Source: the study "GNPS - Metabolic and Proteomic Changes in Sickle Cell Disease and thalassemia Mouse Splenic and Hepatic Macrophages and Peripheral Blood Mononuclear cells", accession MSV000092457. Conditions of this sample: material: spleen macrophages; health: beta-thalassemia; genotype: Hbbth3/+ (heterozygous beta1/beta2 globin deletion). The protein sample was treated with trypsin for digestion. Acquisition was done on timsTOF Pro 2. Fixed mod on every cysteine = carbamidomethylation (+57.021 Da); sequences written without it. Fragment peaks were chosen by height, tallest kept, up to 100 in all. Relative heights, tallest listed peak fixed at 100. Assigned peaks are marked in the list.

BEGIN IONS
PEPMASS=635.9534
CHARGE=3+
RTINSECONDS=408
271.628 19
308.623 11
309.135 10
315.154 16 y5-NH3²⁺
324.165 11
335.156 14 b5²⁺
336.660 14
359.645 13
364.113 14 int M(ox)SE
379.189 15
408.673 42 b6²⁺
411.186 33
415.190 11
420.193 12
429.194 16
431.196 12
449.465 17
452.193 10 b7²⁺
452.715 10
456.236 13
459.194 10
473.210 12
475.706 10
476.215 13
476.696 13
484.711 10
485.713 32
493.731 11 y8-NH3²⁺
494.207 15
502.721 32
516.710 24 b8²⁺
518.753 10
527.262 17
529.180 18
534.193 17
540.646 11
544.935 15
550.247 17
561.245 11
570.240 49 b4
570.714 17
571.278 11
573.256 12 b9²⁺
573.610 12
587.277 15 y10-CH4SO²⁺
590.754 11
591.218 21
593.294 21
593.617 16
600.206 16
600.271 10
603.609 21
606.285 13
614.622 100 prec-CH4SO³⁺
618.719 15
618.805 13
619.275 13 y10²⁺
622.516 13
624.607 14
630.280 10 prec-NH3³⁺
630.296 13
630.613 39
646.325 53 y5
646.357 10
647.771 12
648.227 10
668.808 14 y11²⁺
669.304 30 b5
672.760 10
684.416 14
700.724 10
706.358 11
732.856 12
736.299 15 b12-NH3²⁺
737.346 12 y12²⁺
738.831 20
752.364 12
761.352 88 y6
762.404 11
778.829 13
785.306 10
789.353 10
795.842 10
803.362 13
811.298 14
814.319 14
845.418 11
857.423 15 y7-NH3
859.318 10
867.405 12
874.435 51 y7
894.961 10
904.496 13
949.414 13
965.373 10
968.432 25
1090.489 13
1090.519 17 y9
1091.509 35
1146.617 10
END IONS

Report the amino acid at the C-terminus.
It is arginine (R).

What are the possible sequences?
M(ox)REHVM(ox)SEIDNNKDR, probability 0.99

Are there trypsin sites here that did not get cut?
No cut occurred after R2 and K13, so the count is 2.

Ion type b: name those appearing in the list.
b4, b5, b6, b7, b8 and b9.

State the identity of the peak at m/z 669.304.
m/z 669.304 is assigned as b5, that is, the first 5 residues (MREHV), charge 1+.